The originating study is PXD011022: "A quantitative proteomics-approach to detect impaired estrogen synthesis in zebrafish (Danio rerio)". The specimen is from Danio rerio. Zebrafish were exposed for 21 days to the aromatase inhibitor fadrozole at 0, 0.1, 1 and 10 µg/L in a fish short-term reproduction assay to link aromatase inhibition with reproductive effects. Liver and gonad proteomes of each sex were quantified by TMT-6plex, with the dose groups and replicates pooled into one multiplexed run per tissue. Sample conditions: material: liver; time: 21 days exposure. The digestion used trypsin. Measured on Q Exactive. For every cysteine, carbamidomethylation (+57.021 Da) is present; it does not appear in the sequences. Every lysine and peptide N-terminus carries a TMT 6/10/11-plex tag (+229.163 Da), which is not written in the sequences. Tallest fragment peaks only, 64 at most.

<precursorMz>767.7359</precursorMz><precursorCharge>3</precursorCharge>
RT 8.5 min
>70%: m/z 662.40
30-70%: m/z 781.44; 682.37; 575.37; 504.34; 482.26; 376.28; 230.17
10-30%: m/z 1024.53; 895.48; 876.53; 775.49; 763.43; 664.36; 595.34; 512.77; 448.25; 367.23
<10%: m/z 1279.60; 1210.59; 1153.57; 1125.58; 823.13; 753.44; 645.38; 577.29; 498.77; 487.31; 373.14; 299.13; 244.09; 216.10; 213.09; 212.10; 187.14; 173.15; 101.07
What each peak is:
662.40  y4
230.17  intact tag
376.28  y1
482.26  b2
781.44  b5
682.37  b4
575.37  y3
504.34  y2
895.48  b6
595.34  b3
775.49  y5
763.43  b5-H2O
367.23  b1
1024.53  b7
448.25  b6²⁺
876.53  y6
664.36  b4-H2O
512.77  b7²⁺
1153.57  b8
216.10  internal SQ
1279.60  b10-H2O
487.31  y2-NH3
577.29  b8²⁺
753.44  a5
1210.59  b9
101.07  imm(Q)
645.38  y4-NH3
1125.58  a8
244.09  internal NE
373.14  internal NEE
Suggested sequence: HDLSVNEEGSQTISAQK, 99%
PTMs: only the fixed ones
Formula: C91[13C]8H163N25[15N]2O35
Theoretical neutral mass: 2300.2014 Da
Mass error: -6.7 ppm
Share of listed intensity explained: 95%
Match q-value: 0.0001
Protein match: Elastase 3 like isoform X1 (ela3l, A0A8M9QDY3)
Residues: 88-104
Measured neutral mass: 2300.186 Da
Residues the ladder does not order: S10-Q11